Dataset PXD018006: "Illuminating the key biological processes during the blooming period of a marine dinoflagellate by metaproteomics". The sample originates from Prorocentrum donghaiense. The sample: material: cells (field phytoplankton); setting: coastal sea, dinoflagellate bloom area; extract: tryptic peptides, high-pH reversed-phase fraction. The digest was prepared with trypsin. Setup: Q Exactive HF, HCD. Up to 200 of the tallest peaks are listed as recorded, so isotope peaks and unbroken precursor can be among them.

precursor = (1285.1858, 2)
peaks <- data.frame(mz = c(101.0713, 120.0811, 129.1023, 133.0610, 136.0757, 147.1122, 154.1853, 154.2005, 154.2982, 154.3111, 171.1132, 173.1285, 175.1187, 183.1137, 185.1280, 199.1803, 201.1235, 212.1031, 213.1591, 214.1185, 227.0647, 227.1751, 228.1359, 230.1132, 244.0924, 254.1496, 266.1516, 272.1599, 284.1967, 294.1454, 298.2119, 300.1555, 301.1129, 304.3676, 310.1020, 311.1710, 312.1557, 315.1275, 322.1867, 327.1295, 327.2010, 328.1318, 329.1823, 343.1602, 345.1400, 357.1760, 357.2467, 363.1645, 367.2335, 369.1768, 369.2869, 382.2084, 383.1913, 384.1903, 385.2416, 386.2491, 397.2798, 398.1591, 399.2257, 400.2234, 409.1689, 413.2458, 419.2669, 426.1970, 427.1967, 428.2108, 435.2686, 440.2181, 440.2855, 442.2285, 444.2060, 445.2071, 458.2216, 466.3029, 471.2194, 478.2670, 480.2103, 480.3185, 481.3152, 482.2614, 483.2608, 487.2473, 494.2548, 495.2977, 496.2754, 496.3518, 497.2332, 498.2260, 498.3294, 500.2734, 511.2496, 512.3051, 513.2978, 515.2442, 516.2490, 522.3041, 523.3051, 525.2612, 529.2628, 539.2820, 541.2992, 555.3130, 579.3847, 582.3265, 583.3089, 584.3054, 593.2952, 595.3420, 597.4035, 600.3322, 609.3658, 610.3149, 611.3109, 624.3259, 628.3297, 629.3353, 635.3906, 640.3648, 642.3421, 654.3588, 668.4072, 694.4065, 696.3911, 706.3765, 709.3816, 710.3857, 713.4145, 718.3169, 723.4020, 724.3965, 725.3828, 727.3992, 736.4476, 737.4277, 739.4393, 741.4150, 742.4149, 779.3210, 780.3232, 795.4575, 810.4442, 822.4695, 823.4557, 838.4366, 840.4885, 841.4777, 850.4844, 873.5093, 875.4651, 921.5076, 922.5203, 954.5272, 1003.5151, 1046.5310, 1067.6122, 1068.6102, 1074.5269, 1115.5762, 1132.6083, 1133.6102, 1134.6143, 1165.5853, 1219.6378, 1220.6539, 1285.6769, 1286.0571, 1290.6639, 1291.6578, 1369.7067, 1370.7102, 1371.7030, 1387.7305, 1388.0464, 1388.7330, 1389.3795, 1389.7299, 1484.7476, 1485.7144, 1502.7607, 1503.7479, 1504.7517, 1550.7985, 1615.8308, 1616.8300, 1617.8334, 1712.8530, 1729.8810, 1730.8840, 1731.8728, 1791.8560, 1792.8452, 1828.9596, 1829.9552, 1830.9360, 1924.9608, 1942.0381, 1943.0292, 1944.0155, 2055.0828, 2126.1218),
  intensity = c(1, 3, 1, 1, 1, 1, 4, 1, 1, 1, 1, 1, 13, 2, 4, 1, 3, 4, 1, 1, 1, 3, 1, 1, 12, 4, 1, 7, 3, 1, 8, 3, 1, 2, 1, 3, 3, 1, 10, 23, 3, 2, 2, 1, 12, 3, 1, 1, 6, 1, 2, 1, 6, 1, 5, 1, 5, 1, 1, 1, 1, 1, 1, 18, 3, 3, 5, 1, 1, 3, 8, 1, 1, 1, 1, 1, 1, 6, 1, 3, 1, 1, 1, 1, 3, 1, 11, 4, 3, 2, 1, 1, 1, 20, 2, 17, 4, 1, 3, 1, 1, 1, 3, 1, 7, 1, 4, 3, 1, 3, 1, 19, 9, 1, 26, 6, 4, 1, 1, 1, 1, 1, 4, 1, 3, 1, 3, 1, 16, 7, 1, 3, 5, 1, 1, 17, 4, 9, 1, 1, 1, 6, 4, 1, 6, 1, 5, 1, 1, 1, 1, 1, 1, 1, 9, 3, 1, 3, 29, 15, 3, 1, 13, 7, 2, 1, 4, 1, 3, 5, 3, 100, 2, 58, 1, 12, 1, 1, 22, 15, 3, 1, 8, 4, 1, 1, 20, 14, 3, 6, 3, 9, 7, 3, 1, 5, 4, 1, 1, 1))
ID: DQTVALLVNLDPASPNANTISLFR
Est. probability: 99%
Mods: none
Calculated mass: 2568.3548 Da
Error: +0.9 ppm
Share of listed intensity explained: 78%
Backbone bonds with an ion: 21 of 23
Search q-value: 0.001
Precursor neutral mass: 2568.357 Da
Stretches of unproven order: D1-Q2, P15-N16
Peak assignments: 175.1187 y1 +R, 322.1867 y2 +F, 435.2686 y3 +L, 522.3041 y4 +S, 635.3906 y5 +I, 736.4476 y6 +T, 850.4844 y7 +N, 921.5076 y8 +A, 1132.6083 y10 +PN, 1219.6378 y11 +S, 1290.6639 y12 +A, 1387.7305 y13 +P, 1502.7607 y14 +D, 1615.8308 y15 +L, 1729.8810 y16 +N, 1828.9596 y17 +V, 1942.0381 y18 +L, 2126.1218 y20 +AL, 244.0924 b2 +DQ, 345.1400 b3 +T, 444.2060 b4 +V, 515.2442 b5 +A, 628.3297 b6 +L, 741.4150 b7 +L, 840.4885 b8 +V, 954.5272 b9 +N, 1067.6122 b10 +L, 1115.5762 y10-NH3, 1369.7067 y13-H2O, 1370.7102 y13-NH3, 1484.7476 y14-H2O, 1485.7144 y14-NH3, 1712.8530 y16-NH3, 227.0647 b2-NH3, 327.1295 b3-H2O, 426.1970 b4-H2O, 497.2332 b5-H2O, 498.2260 b5-NH3, 610.3149 b6-H2O, 611.3109 b6-NH3, 723.4020 b7-H2O, 724.3965 b7-NH3, 822.4695 b8-H2O, 823.4557 b8-NH3, 487.2473 a5, 600.3322 a6, 713.4145 a7, 171.1132 VA internal, 173.1285 TV-CO internal, 183.1137 TV-H2O internal, 185.1280 AL internal, 199.1803 LL-CO internal, 201.1235 TV internal, 212.1031 PN internal, 213.1591 LV internal, 214.1185 VN internal, 227.1751 LL internal, 228.1359 NL internal, 230.1132 QT internal, 254.1496 TVA-H2O internal, 272.1599 TVA internal, 284.1967 VAL internal, 298.2119 ALL internal, 311.1710 QTV-H2O internal, 327.2010 LVN internal, 329.1823 QTV internal, 343.1602 NLD internal, 385.2416 TVAL internal, 397.2798 VALL internal, 440.2855 LLVN internal, 442.2285 VNLD internal, 101.0713 Imm-Q, 120.0811 Imm-F, 328.1318 b3-H2O isotope, 427.1967 b4-H2O isotope, 445.2071 b4 isotope, 516.2490 b5 isotope, 523.3051 y4 isotope, 629.3353 b6 isotope, 742.4149 b7 isotope, 1068.6102 b10 isotope, 1133.6102 y10 isotope, 1134.6143 y10 2nd isotope, 1291.6578 y12 isotope, 1371.7030 y13-NH3 isotope, 1388.7330 y13 isotope, 1389.7299 y13 2nd isotope, 1616.8300 y15 isotope, 1617.8334 y15 2nd isotope, 1730.8840 y16 isotope, 1731.8728 y16 2nd isotope, 1829.9552 y17 isotope, 1943.0292 y18 isotope